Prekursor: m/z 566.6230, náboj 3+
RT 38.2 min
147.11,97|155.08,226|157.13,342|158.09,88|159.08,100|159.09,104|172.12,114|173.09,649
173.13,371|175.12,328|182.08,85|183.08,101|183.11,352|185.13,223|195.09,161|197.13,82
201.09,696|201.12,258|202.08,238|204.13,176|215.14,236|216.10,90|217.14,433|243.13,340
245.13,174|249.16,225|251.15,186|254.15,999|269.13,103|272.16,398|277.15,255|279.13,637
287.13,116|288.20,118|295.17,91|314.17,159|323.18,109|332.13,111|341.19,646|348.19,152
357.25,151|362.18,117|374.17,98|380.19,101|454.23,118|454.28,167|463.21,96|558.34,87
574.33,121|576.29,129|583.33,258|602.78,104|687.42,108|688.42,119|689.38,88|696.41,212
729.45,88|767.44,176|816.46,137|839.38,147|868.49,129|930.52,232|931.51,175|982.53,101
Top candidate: AEMLEAANTAIEIHGK
Assignment confidence: 99%
Also possible: none in contention
Intensity explained: 30% | Cleavages seen: 10 of 15 | Source protein: eIF-2-alpha kinase activator GCN1 (MMYC01_202657, A0A175WD14) | Position in protein: 1253-1268 | Protein's organism: Madurella mycetomatis | Stretches of unproven order: A1-E2, L4-A7, I11-E12
Peak labels: {"147.11": "y1", "173.09": "a2", "183.08": "b2-H2O", "201.09": "b2", "204.13": "y2", "269.13": "internal ANT-H2O", "287.13": "internal ANT", "314.17": "internal LEA", "323.18": "y3-H2O", "332.13": "b3", "341.19": "y3", "362.18": "internal EIH-H2O", "374.17": "internal EML", "380.19": "internal EIH", "454.28": "y4", "696.41": "y6", "767.44": "y7", "868.49": "y8", "982.53": "y9"}

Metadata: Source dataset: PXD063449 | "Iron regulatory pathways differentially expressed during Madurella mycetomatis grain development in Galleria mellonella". Sample species: Madurella mycetomatis. Experimental condition: strain: MM55; material: mycelia; treatment: iron limitation; time: 7 days; medium: iron-deplete yeast nitrogen base with glucose and glutamine, pH 6.5; extract: SDS lysate, FASP tryptic digest. Peptides were produced with trypsin as the protease. Spectra were acquired by HCD fragmentation; the instrument was Q Exactive.